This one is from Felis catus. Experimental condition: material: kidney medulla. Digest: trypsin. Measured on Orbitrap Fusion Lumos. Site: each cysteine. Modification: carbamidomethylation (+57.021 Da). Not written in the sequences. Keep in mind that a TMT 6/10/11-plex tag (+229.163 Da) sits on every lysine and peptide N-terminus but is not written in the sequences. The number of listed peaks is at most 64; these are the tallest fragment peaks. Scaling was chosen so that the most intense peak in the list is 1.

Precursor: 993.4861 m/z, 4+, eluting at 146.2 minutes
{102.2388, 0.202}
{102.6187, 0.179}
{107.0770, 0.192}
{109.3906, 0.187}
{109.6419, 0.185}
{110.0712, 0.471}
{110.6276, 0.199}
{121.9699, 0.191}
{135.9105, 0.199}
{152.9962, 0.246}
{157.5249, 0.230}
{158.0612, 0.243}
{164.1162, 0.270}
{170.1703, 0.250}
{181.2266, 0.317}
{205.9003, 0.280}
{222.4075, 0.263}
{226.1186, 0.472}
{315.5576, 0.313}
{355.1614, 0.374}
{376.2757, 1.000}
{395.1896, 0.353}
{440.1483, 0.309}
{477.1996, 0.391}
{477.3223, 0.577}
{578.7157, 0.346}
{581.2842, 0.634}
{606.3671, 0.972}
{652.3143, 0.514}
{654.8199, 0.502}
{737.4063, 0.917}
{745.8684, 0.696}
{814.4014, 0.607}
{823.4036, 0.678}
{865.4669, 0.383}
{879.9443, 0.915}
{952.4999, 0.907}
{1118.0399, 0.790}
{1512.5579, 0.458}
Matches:
- SGYDHMLQFLSHIPSYEPQETDTLSQMETK 0.90
Modifications: only the fixed ones | Molecular formula: C169[13C]8H270N40[15N]2O57S2 | Theoretical neutral mass: 3969.9171 Da | Mass error: -0.4 ppm | Explained intensity: 71% | Backbone bonds with an ion: 13 of 29 | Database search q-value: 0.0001 | Source protein: Periplakin (PPL, A0ABI7WEE3) | Order not shown by the fragments: S1-D4, M6-Q8, L10-H12, P14-E17, P18-L24
Ions assigned: 376.2757 [y1], 477.3223 [y2], 606.3671 [y3], 737.4063 [y4], 865.4669 [y5], 952.4999 [y6], 652.3143 [b4], 395.1896 [b5++], 581.2842 [b8++], 654.8199 [b9++], 823.4036 [b12++], 879.9443 [b13++], 1118.0399 [b17++], 745.8684 [b11-H2O++], 814.4014 [b12-H2O++], 226.1186 [int. PQ], 355.1614 [int. EPQ], 477.1996 [int. PSYE], 110.0712 [imm(H)]